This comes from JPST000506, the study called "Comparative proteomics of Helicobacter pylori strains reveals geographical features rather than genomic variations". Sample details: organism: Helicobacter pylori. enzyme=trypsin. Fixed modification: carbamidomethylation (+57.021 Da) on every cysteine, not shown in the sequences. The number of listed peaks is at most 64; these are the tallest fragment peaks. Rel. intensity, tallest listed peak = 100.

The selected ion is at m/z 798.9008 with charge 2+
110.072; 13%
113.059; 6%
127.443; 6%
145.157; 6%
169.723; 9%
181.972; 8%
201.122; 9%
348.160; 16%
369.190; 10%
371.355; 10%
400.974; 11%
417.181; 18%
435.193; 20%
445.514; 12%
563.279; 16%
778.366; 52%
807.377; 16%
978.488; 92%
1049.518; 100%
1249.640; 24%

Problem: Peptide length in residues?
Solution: Residue count: 15.

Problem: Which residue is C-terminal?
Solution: Lysine, written K.

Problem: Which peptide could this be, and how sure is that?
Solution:
* VTM(ox)SLASINTNSNTK (confidence 99%)

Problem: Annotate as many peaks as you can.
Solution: 201.122 -> b(2)+; 348.160 -> b(3)+; 417.181 -> b(4)-H2O+; 435.193 -> b(4)+; 563.279 -> y(5)+; 778.366 -> y(7)+; 978.488 -> y(9)+; 1049.518 -> y(10)+; 1249.640 -> y(12)+

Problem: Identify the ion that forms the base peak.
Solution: It is y(10)+ at m/z 1049.518: the last 10 residues (ASINTNSNTK), charge 1+.

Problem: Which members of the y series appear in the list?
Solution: y5, y7, y9, y10 and y12.

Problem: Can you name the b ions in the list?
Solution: b2, b3 and b4.